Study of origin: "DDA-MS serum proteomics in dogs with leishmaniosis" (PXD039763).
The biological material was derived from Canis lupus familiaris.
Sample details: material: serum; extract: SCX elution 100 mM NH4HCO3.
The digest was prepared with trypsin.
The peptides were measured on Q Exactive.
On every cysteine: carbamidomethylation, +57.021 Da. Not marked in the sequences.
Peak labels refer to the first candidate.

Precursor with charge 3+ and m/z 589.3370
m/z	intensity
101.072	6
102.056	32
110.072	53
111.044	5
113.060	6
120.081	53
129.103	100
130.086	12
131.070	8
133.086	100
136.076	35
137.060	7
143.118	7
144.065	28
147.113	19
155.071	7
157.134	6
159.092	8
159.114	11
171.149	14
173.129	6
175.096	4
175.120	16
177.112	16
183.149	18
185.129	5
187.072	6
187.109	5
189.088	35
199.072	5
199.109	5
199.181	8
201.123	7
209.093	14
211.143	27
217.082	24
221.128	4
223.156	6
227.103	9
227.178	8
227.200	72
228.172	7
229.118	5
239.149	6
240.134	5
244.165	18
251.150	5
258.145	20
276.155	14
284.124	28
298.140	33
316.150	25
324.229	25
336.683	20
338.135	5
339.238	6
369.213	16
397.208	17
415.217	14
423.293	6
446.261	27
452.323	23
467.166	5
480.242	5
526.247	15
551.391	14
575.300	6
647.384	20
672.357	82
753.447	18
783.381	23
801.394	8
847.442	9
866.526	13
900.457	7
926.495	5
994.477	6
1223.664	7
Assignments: imm(E) = 102.06; y1-H2O+ = 129.10; y1-NH3+ = 130.09; y1+ = 147.11; a2+ = 189.09; b2-H2O+ = 199.07; b2+ = 217.08; y2-H2O+ = 258.15; y2+ = 276.16; PEG internal = 284.12; b3-H2O+ = 298.14; b3+ = 316.15; PLL internal = 324.23; y6++ = 336.68; KPL internal = 339.24; b4-H2O+ = 397.21; b4+ = 415.22; PLLV internal = 423.29; y4+ = 446.26; KPLL internal = 452.32; PEGIE internal = 526.25; y5+ = 575.30; y6+ = 672.36; b7+ = 753.45; y7-H2O+ = 783.38; y7+ = 801.39; b8+ = 866.53; y8+ = 900.46; y11+ = 1223.66
Putative peptide: DTVVKPLLVEPEGIEK (near certain, 99%)
Modified residues: none
Calculated mass: 1764.9873 Da
Intensity explained: 48%
Bonds covered: 12 of 15
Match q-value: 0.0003
Species: Canis lupus
Neutral mass: 1764.989 Da
Residues the ladder does not order: D1-T2, P6-L7, G13-I14